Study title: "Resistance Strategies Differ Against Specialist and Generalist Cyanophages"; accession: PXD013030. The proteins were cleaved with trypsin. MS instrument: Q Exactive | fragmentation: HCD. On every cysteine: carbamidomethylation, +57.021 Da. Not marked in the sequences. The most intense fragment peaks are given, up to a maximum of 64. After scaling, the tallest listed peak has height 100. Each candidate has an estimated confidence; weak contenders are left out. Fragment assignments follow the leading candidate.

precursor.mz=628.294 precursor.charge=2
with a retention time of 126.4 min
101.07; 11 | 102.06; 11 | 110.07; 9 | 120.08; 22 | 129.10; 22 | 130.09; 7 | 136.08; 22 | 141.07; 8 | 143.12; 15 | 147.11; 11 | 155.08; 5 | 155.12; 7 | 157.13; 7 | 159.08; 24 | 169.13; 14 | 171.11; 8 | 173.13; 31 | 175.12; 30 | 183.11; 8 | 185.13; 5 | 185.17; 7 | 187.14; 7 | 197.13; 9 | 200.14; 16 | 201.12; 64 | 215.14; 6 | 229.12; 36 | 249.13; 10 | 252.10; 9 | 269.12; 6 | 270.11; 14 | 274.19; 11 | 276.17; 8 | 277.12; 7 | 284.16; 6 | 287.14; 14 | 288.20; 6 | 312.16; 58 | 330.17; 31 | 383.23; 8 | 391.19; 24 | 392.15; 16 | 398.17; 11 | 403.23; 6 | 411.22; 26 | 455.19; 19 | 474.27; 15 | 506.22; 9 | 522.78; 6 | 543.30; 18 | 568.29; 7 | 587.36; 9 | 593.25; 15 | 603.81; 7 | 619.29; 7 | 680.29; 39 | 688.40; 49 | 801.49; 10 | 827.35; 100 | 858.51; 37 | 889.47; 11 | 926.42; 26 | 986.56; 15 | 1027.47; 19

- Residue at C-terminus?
  Arginine, written R.

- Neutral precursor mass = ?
  By the relation M = (m/z − 1.00728) × 2, M is 1254.573 Da.

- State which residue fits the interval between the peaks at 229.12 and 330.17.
  The gap equals 101.05 and corresponds to threonine (T), which has a residue mass of 101.05.

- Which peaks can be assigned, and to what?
  y7 at 827.35, a2 at 201.12, b3-H2O at 312.16, y6 at 680.29, b2 at 229.12, b3 at 330.17, y1 at 175.12, b4-H2O at 411.22, y8 at 926.42, y3 at 391.19, Imm-F at 120.08, y9 at 1027.47, y5 at 593.25, y2-NH3 at 287.14, Imm-E at 102.06, internal LT-H2O at 197.13, y4 at 506.22, internal LT-CO at 187.14, p-H2O^2 at 619.29, internal LT at 215.14

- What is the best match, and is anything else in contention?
  - DLTVFSSN[Deamidated]SER (99%)

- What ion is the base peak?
  The peak at m/z 827.35 is assigned to y7, which represents the last 7 residues (FSSNSER), charge 1+.